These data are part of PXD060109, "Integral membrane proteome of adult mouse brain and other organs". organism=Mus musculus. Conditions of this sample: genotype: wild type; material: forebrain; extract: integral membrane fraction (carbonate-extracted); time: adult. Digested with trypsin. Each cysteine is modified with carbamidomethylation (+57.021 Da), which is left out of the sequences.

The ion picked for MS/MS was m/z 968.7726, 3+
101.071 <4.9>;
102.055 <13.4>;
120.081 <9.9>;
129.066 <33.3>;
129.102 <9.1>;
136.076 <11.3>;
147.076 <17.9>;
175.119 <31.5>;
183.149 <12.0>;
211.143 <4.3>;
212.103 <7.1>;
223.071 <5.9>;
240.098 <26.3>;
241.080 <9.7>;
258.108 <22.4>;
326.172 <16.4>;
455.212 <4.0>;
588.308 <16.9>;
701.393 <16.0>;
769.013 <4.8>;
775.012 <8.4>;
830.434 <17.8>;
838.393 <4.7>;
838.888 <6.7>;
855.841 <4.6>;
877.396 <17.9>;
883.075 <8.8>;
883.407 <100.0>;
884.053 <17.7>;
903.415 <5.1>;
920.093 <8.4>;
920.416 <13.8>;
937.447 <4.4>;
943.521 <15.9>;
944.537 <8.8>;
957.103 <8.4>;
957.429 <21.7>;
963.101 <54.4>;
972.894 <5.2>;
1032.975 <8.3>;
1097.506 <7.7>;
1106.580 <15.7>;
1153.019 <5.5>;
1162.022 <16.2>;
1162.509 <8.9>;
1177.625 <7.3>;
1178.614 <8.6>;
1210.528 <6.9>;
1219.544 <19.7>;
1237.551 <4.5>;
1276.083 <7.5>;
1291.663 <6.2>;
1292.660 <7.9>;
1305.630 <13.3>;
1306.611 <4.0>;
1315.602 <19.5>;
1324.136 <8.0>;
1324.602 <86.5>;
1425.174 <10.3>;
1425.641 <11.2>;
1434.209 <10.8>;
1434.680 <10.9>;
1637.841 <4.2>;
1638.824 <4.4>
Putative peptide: EQPLDEEMKEAFQNAYLELGGLGER and a calcium ion in place of two protons (+37.947 Da), position not fixed by the fragments (0.40); or other (0.60)
Explained peaks:
175.119: y1
588.308: y6
701.393: y7
830.434: y8
943.521: y9
1106.580: y10
1177.625: y11
1291.663: y12
1637.841: y15
883.075: y23(3+)
258.108: b2
1153.019: y20-NH3(2+)
1210.528: y21-NH3(2+)
1315.602: y23-NH3(2+)
240.098: b2-H2O
241.080: b2-NH3
855.841: b14-NH3(2+)
972.894: b16-NH3(2+)
102.055: a1
963.101: precursor-NH3(3+)
326.172: int PLD
455.212: int PLDE
101.071: immonium Q
120.081: immonium F
136.076: immonium Y
1292.660: y12+i